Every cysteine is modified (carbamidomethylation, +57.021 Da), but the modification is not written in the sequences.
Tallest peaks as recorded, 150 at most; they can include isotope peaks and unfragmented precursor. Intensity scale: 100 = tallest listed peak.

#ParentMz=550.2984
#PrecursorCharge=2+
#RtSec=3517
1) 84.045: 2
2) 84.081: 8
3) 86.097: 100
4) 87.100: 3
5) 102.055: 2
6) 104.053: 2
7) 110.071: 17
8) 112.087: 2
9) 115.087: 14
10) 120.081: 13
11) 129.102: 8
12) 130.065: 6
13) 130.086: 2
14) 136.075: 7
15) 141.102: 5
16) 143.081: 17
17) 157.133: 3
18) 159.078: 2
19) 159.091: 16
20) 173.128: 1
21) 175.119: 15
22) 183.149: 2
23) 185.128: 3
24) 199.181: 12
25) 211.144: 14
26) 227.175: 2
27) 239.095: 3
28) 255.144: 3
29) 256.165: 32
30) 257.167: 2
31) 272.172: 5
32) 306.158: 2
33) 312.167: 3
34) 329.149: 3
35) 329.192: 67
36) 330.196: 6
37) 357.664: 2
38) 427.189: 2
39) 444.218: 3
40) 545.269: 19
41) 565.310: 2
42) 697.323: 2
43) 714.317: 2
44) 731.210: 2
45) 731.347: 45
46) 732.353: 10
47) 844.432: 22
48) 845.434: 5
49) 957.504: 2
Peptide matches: {"AALLWTDGPR": "near certain, 99%"}
Explained intensity: 80%
Bond coverage: 8 of 9
Ions assigned:
  86.097 Imm-L/I
  87.100 Imm-L/I iso1
  112.087 Imm-R-NH3
  115.087 a2
  143.081 b2
  157.133 int(AL-CO)
  159.091 Imm-W
  175.119 y1
  185.128 int(AL)
  199.181 int(LL-CO)
  227.175 int(LL)
  255.144 y2-NH3
  256.165 b3
  257.167 b3 iso1
  272.172 y2
  312.167 y3-NH3
  329.192 y3
  330.196 y3 iso1
  357.664 y6-NH3++
  427.189 y4-NH3
  444.218 y4
  545.269 y5
  714.317 y6-NH3
  731.347 y6
  732.353 y6 iso1
  844.432 y7
  845.434 y7 iso1
  957.504 y8

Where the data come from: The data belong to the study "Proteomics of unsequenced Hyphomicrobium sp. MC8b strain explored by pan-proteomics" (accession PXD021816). Species sampled: Hyphomicrobium sp. MC8b. Conditions of this sample: strain: MC8b; material: cells; medium: mineral minimal medium; time: exponential phase; genome: PRJEB40967. Enzyme: trypsin. Mass spectrometer used: Q Exactive HF.